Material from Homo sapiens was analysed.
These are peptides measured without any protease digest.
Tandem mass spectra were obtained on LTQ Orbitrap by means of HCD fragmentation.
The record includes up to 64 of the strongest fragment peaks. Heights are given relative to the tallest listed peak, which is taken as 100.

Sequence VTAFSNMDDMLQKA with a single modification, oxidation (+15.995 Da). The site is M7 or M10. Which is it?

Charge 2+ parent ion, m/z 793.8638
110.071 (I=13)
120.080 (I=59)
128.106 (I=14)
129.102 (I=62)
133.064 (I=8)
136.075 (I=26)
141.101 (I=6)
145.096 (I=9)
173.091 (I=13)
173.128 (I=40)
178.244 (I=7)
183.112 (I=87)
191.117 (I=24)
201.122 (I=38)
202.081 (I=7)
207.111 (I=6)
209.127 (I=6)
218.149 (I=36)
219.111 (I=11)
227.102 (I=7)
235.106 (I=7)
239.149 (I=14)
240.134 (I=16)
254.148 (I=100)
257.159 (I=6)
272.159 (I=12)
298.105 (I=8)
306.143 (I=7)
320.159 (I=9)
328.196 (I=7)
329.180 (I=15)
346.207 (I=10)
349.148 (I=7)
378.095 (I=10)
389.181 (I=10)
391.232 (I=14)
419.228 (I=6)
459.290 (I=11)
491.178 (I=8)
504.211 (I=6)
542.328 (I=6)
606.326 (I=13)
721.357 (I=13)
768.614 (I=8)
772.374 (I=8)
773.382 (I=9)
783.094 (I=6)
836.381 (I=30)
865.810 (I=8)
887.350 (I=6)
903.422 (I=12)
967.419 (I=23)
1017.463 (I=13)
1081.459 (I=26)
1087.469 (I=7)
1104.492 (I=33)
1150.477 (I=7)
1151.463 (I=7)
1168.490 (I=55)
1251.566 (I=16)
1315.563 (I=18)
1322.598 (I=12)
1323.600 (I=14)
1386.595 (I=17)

With the modification on M10 there is a fit to y5 at 606.326, y6 at 721.357 and y7 at 836.381; with it on M7 there is not. The modified residue is M10: VTAFSNMDDM(+15.99)LQKA.

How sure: 99%
Ions assigned: {"120.080": "Imm-F", "145.096": "int(TA-CO)", "173.091": "int(TA)", "173.128": "a2", "183.112": "b2-H2O", "191.117": "int(AF-CO)", "201.122": "b2", "202.081": "int(SN)", "207.111": "int(FS-CO)", "218.149": "y2", "219.111": "int(AF)", "235.106": "int(FS)", "254.148": "b3-H2O", "257.159": "int(QK)", "272.159": "b3", "306.143": "int(AFS)", "320.159": "int(TAF)", "328.196": "y3-H2O", "329.180": "y3-NH3", "346.207": "y3", "349.148": "int(FSN)", "378.095": "int(DDM(+15.99))", "389.181": "int(M(+15.99)LQ)", "391.232": "a4", "419.228": "b4", "459.290": "y4", "491.178": "int(DDM(+15.99)L)", "504.211": "int(DM(+15.99)LQ)", "542.328": "y5-CH4SO", "606.326": "y5", "721.357": "y6", "836.381": "y7", "903.422": "y8-CH4SO", "967.419": "y8", "1017.463": "y9-CH4SO", "1081.459": "y9", "1104.492": "y10-CH4SO", "1150.477": "y10-H2O", "1151.463": "y10-NH3", "1168.490": "y10", "1251.566": "y11-CH4SO", "1315.563": "y11", "1322.598": "y12-CH4SO", "1323.600": "y12-CH4SO M+1", "1386.595": "y12"}